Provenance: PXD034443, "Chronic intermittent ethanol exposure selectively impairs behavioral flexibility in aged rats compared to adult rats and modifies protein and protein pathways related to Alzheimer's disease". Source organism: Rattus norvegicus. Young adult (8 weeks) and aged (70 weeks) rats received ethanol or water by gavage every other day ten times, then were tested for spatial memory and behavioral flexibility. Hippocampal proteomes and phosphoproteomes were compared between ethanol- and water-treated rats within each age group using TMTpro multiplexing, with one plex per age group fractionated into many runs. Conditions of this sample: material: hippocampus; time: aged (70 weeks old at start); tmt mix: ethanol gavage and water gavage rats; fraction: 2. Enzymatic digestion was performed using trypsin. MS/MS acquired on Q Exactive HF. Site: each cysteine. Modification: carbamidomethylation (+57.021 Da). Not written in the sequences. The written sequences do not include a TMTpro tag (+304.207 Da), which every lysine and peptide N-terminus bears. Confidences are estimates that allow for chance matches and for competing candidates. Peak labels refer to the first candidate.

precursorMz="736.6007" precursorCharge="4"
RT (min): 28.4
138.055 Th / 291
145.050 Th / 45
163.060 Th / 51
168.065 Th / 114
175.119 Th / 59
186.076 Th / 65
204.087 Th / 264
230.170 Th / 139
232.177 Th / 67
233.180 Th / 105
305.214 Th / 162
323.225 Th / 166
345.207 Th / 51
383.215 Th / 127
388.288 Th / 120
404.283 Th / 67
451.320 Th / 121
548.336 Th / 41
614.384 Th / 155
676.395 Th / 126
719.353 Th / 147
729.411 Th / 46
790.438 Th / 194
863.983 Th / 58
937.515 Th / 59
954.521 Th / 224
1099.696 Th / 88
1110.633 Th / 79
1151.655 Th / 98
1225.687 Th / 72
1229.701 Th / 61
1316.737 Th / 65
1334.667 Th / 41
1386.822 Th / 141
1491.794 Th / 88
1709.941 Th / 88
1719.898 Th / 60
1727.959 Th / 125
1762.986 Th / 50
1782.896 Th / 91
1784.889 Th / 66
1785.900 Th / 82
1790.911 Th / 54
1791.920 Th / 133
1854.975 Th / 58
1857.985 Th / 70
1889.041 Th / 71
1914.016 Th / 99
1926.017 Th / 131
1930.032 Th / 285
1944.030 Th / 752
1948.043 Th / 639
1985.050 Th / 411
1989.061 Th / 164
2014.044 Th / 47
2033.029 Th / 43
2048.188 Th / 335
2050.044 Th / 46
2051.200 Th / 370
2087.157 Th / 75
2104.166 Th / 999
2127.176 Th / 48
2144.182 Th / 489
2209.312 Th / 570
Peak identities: 451.320 y1+ +K | 404.283 b1+ +V | 548.336 b3+ +SG | 676.395 b4+ +Q | 790.438 b5+ +N | 138.055 HexNAc fragment | 168.065 HexNAc-2H2O | 186.076 HexNAc-H2O | 204.087 HexNAc | 863.983 Y0++ | 1930.032 Y1+ | 305.214 whole tag
Possible peptides: {"VSGQNPTSSN[+1216.4229]K": "highly likely"}
Modified residues: an N-glycan of composition HexNAc2Hex5 on N10 | Theoretical neutral mass: 2942.3735 Da | Share of listed intensity explained: 17% | Bond coverage: 5 of 10 | Protein match: Thy-1 membrane glycoprotein (Thy1, P01830) | Taxon: Rattus norvegicus | Residues whose order the peaks leave open: S2-G3, P6-N10